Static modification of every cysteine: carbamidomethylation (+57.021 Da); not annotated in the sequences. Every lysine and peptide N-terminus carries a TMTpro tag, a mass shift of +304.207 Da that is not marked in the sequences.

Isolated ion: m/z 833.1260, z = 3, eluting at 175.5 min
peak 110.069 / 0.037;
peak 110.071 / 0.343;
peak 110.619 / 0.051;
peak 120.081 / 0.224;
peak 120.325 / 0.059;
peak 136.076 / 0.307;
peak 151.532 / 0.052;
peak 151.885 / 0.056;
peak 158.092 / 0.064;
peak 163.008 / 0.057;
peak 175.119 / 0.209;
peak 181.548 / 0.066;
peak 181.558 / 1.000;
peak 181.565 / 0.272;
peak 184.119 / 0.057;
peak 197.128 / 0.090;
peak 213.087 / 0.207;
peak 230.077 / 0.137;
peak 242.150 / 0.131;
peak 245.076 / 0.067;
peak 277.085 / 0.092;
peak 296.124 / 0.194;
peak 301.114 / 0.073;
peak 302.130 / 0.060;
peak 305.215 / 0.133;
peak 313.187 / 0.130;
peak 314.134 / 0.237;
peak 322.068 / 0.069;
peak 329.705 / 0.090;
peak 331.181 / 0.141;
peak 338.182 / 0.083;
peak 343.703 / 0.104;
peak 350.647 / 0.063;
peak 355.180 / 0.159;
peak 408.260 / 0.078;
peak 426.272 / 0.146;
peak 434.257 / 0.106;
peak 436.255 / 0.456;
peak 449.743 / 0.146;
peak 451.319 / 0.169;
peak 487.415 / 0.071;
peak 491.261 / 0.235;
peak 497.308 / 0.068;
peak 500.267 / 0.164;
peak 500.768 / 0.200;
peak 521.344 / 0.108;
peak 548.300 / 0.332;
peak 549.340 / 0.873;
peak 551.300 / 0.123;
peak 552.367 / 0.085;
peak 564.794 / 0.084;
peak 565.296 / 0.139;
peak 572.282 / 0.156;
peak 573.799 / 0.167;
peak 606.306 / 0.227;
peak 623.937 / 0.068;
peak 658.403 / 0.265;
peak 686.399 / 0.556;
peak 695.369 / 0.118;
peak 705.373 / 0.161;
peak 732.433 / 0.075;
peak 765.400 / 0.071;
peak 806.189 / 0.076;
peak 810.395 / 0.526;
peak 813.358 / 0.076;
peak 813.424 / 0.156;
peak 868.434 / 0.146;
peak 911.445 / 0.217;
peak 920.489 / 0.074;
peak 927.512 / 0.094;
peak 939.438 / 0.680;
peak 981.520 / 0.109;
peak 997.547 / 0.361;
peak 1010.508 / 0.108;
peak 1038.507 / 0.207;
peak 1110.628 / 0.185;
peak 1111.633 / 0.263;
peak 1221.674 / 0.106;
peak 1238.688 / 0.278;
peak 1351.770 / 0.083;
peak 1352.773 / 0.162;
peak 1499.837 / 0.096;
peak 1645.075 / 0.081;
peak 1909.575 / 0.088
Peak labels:
110.071: immonium H
120.081: immonium F
136.076: immonium Y
158.092: y1-NH3
175.119: y1
213.087: PD internal
242.150: IQ internal
296.124: PDT-H2O internal
305.215: intact tag
313.187: QLA internal
314.134: PDT internal
338.182: y2
343.703: b3 2+
408.260: a1
426.272: IQLA internal
436.255: b1
449.743: b5 2+
491.261: b6-H2O 2+
500.267: b6 2+
500.768: b6 2+ isotope
521.344: a2
549.340: b2
564.794: b7-H2O 2+
572.282: y4
573.799: b7 2+
658.403: a3
686.399: b3
813.424: y6
981.520: b6-H2O
997.547: y8
1110.628: y9
1238.688: y10
1351.770: y11
Peptide: MLHPDTFIQLALQLAYYR
Probability: 0.99
Not ruled out: none in contention
Molecular formula: C111[13C]7H182N26[15N]2O29S | Mass error: +1.5 ppm | Protein: Peroxisomal carnitine O-octanoyltransferase (CROT, Q9UKG9) | Location: 413-430 | Taxon: Homo sapiens | Observed mass: 2496.356 Da

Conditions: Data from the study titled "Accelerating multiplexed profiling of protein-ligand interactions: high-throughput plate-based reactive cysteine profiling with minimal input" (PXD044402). The sample under study is from Homo sapiens. The study develops a plate-based, low-input, 18-plex TMT reactive cysteine profiling platform and uses it to screen electrophile libraries and covalent drugs for cysteine engagement in native human cell proteomes. Compound-treated lysates are labelled with a desthiobiotin iodoacetamide probe, multiplexed with TMT, enriched on streptavidin and analysed by LC-MS/MS. The protease here was trypsin. MS2 spectra: HCD, acquired on Orbitrap Eclipse.